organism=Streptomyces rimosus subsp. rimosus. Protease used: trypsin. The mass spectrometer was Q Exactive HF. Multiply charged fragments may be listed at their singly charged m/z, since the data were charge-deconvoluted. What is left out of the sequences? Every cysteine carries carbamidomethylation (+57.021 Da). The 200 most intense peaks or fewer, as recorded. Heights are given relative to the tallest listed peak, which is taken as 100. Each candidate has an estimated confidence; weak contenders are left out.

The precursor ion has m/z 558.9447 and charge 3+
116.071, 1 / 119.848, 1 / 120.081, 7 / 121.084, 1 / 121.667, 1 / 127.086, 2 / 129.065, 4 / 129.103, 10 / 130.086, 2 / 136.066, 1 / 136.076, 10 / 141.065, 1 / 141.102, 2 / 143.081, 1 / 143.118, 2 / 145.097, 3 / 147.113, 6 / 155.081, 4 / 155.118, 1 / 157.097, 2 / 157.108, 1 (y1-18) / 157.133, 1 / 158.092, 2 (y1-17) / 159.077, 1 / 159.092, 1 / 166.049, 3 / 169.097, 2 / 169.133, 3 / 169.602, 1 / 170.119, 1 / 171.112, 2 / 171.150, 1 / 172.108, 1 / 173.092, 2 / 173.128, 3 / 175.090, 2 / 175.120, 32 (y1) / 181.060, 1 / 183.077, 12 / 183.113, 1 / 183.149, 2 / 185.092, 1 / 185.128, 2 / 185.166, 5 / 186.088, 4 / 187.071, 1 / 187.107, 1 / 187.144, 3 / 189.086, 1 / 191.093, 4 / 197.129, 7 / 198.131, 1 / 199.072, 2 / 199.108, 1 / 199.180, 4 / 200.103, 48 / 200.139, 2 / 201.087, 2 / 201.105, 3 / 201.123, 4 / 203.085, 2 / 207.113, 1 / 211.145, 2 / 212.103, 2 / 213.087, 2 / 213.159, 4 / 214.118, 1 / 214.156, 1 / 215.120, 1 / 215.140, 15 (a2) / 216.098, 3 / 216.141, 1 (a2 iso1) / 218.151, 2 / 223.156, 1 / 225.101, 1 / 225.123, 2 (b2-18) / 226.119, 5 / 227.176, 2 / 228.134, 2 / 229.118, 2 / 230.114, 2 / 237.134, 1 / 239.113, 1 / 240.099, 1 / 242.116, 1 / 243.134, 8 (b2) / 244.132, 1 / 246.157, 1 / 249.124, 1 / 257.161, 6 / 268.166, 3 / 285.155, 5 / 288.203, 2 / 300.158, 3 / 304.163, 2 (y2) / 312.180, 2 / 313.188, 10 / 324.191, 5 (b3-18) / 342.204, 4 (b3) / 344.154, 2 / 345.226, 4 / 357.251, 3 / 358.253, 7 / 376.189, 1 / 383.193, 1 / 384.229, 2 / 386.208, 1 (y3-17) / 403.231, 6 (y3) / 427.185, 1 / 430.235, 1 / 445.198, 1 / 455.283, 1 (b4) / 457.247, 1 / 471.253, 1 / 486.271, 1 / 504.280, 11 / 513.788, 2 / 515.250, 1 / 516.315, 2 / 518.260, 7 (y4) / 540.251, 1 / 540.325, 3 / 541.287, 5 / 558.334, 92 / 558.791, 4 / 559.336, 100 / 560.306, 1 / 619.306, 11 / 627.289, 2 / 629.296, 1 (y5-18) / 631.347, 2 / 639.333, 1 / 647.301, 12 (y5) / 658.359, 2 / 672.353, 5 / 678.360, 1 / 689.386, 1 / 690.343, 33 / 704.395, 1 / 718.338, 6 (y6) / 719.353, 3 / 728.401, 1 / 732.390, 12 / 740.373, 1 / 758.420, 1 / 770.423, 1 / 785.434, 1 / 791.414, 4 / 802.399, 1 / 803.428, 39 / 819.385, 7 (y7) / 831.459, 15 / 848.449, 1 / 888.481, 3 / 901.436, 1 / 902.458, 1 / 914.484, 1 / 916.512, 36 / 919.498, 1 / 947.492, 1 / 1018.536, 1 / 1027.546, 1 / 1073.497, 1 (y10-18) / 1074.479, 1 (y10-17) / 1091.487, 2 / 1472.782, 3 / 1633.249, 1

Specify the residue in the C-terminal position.
The residue is arginine (R).

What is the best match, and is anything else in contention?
{"EIVLESGQTAEDVER": "99%"}

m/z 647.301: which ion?
The ion at m/z 647.301 is y5, corresponding to the last 5 residues (EDVER), charge 1+.

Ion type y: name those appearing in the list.
y1, y2, y3, y4, y5, y6 and y7.

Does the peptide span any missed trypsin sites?
There are none.

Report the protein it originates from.
ATP-binding protein (SRIMR7_13685, A0ABY3YYS5), residues 13 to 27.